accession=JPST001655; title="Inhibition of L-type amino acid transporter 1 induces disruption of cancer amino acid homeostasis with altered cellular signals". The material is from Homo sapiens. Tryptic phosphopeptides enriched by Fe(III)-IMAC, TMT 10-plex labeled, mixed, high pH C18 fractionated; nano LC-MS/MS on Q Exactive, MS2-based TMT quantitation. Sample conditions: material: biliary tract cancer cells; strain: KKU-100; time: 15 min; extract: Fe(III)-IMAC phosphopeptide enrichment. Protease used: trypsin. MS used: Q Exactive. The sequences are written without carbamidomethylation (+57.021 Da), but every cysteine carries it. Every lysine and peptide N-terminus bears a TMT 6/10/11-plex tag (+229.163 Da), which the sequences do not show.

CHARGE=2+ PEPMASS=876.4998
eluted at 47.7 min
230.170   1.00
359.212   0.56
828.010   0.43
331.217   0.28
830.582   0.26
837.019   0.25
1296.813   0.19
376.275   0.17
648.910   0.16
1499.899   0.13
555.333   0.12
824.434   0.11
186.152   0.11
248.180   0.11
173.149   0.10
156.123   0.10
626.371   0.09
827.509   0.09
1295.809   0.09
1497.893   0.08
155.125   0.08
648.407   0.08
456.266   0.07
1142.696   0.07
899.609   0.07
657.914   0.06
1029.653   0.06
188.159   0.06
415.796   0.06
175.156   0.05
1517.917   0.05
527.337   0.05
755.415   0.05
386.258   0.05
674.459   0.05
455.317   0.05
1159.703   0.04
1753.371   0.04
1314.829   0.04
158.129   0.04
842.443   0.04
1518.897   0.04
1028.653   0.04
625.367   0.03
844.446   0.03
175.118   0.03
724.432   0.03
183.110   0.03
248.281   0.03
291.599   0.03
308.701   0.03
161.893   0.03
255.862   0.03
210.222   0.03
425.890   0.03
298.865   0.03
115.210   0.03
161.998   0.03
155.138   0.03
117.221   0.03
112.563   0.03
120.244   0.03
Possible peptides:
* EPVAES(ph)PKK: very high, 99%
Mods: phosphorylation on S6
Elemental formula: C67[13C]12H134N14[15N]3O24P
Calculated mass: 1750.9839 Da
Share of listed intensity explained: 50%
Bond coverage: 7 of 8
From protein: Leukocyte receptor cluster member 8 (LENG8, Q96PV6)
Residues: 346-354
Measured neutral mass: 1750.985 Da
Order not shown by the fragments: P7-K8
Marked peaks:
230.17  whole tag
331.22  a_1
359.21  b_1
376.28  y_1
456.27  b_2
527.34  a_3
555.33  b_3
626.37  b_4
648.41  y_8-H3PO4++
755.42  b_5
824.43  b_6-H3PO4
827.51  precursor-H3PO4++
830.58  y_3
899.61  y_4-H3PO4
1028.65  y_5-H3PO4
1295.81  y_8-H3PO4